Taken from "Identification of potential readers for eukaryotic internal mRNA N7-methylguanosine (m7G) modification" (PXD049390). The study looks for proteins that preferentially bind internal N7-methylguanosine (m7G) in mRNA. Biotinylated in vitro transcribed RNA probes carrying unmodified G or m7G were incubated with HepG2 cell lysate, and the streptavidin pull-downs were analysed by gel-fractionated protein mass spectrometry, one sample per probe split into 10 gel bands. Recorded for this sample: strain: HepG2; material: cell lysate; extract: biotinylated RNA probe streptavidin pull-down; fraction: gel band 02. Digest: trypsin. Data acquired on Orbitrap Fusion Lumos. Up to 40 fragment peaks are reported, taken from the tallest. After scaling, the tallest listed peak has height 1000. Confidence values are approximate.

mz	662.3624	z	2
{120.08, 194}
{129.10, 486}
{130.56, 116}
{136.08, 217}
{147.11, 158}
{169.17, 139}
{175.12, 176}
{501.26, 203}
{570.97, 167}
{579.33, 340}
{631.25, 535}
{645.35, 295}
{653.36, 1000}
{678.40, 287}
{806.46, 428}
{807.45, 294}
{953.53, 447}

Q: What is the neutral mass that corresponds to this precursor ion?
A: M = (m/z − 1.00728) × 2 = 1322.710 Da.

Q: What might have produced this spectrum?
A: QNKFQVYQLR 99%

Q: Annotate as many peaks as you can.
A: y1 (175.12); y4 (579.33); y5 (678.40); y6 (806.46); y7 (953.53); b4-NH3 (501.26); p-H2O++ (653.36); imm F (120.08); imm Y (136.08)

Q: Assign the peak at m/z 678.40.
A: mz=678.40; ion=y5; description=the last 5 residues (VYQLR), charge 1+

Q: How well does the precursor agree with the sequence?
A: Against the calculated m/z of 662.3620, the error is +0.5 ppm.

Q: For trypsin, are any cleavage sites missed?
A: The chain stayed uncut after K3, which makes 1.